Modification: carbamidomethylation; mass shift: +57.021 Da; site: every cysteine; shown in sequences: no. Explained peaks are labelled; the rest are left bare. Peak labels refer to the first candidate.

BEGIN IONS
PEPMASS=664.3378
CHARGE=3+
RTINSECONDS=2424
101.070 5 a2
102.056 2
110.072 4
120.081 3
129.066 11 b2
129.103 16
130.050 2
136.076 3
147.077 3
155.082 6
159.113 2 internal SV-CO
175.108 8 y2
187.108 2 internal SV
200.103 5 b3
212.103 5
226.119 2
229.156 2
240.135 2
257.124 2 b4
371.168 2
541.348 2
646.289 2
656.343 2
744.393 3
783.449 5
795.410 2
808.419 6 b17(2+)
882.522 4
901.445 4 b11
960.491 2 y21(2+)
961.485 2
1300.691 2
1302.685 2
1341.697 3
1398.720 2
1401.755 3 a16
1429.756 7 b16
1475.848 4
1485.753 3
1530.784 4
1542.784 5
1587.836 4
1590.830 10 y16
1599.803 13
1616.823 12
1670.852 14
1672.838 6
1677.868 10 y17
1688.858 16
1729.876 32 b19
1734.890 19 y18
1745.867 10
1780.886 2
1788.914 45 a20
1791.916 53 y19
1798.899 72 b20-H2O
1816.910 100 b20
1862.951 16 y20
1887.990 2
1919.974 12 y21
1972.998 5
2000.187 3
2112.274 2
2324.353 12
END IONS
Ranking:
1. AGAGGSGSRISVSRSVWGGSVG, probability 99%
Theoretical neutral mass: 1989.9980 Da; Precursor mass error: -3.3 ppm; Intensity explained: 68%; Bonds covered: 11 of 21; Protein: Keratin, type I cytoskeletal 18 (Krt18, P05784); Taxon: Mus musculus; Measured neutral mass: 1989.992 Da

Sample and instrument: The sample was prepared from Mus musculus. Recorded for this sample: extract: 80% acetonitrile supernatant, HLB solid phase extraction, reduced and alkylated peptides. No protease was added before measurement. Spectra were acquired on Q Exactive.